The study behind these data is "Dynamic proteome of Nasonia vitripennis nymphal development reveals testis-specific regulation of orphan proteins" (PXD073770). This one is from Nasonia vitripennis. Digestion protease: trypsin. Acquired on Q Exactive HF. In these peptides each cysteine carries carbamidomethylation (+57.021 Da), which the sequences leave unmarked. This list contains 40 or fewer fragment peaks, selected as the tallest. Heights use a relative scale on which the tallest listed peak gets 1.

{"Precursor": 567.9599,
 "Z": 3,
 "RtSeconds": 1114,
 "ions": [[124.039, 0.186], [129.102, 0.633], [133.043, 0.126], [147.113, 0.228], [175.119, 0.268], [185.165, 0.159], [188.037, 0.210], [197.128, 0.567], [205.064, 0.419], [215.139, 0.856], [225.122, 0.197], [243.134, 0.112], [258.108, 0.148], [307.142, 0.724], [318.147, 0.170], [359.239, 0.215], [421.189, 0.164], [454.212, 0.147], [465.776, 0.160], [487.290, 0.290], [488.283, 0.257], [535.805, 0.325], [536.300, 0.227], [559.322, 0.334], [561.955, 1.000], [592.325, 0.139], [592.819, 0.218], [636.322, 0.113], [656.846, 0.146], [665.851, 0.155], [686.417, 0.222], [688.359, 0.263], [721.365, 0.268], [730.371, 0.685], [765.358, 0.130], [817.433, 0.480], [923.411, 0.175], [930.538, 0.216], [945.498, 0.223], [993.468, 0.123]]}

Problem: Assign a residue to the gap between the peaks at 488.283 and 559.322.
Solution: The spacing comes out at 71.039. That corresponds to alanine (A), residue mass 71.037.

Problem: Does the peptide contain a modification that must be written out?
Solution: No, there is none to report.

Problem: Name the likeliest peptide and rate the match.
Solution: EIEEQKKEEAEAIR
ID confidence: 0.99
Could also be: nothing close

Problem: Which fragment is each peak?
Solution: 175.119 y1 +R | 359.239 y3 +AI | 488.283 y4 +E | 559.322 y5 +A | 688.359 y6 +E | 945.498 y8 +KE | 665.851 y11²⁺ +EQK | 730.371 y12²⁺ +E | 243.134 b2 +EI | 592.325 y10-H2O²⁺ | 592.819 y10-NH3²⁺ | 656.846 y11-H2O²⁺ | 721.365 y12-H2O²⁺ | 225.122 b2-H2O | 215.139 a2 | 561.955 precursor-H2O³⁺ | 258.108 int. EQ

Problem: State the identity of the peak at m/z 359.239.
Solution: At m/z 359.239: y3, corresponding to the last 3 residues (AIR), charge 1+.

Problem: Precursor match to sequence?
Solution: m/z (calc) = 567.9600; error = -0.1 ppm.

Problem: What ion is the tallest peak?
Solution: For m/z 561.955, the assignment is precursor-H2O³⁺: the whole peptide after loss of water.